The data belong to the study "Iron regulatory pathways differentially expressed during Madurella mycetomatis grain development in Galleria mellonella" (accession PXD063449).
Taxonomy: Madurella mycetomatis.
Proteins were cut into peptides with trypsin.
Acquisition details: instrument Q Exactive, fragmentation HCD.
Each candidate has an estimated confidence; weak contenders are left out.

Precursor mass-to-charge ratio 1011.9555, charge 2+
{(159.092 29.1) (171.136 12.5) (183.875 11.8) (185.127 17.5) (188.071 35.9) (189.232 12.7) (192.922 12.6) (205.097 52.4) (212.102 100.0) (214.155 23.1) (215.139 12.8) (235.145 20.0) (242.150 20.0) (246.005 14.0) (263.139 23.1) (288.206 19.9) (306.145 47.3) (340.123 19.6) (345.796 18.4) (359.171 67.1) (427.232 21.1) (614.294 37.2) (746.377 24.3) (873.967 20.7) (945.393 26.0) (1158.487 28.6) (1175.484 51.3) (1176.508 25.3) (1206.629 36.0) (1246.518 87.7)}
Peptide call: AIEYHSDETEAPNFLTW (fairly high)
Chemical formula: C92H127N21O31 | Matched intensity: 47% | Protein match: Acetyl-CoA carboxylase (MMYC01_204157, A0A175W6D6) | Precursor neutral mass: 2021.896 Da | Termini: one end was not made by the enzyme | Order not shown by the fragments: A1-I2, E3-H5, S6-E8, T9-E10, P12-L15
Peak labels:
1246.518: b11
359.171: PNF internal
205.097: y1
1175.484: b10
306.145: y2
614.294: b5
159.092: immonium W
945.393: b8
340.123: HSD internal
185.127: b2